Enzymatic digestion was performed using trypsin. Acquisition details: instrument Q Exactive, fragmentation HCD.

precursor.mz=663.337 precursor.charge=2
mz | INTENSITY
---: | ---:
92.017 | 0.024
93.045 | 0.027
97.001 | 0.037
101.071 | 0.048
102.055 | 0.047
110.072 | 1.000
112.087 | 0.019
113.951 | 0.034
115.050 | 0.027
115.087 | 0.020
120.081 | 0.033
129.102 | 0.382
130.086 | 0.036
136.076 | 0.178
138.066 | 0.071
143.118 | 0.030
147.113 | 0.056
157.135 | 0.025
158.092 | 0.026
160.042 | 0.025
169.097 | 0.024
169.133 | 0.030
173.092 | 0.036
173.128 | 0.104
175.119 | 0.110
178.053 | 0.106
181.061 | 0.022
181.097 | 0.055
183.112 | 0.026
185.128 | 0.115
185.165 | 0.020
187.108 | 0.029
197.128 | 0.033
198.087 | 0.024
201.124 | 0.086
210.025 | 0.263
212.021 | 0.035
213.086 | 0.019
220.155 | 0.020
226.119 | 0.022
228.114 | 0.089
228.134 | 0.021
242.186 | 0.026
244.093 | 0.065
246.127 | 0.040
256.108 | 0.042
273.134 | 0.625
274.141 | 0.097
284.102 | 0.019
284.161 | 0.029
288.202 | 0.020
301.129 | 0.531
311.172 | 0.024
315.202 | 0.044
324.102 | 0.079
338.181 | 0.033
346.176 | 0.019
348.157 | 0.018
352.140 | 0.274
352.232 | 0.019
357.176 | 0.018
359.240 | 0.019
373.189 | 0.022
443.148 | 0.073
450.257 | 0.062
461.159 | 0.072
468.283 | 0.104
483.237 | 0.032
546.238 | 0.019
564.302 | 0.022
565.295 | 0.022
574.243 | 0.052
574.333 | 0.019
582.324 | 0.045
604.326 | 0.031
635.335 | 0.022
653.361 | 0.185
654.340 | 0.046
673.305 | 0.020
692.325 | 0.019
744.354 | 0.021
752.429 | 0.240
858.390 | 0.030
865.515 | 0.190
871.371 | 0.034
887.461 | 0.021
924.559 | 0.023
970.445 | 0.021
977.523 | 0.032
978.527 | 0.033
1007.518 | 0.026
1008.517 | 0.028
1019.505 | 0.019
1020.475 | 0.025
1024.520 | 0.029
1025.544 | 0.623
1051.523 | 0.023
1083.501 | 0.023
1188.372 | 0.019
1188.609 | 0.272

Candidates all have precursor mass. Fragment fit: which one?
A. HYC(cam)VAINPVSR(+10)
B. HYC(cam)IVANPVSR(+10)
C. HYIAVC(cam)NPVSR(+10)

B

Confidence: secure
Identified fragments: 110.072: immonium H | 136.076: immonium Y | 169.097: internal-VS-H2O | 169.133: internal-PV-CO | 185.128: y1 | 187.108: internal-VS | 197.128: internal-PV | 273.134: a2 | 284.161: internal-PVS | 301.129: b2 | 311.172: internal-NPV | 324.102: internal-YC(cam) | 373.189: internal-C(cam)IV | 443.148: b3-H2O | 461.159: b3 | 468.283: y4 | 565.295: y5-NH3 | 574.243: b4 | 582.324: y5 | 653.361: y6 | 744.354: b6 | 752.429: y7 | 858.390: b7 | 865.515: y8 | 1008.517: y9-NH3 | 1025.544: y9 | 1188.609: y10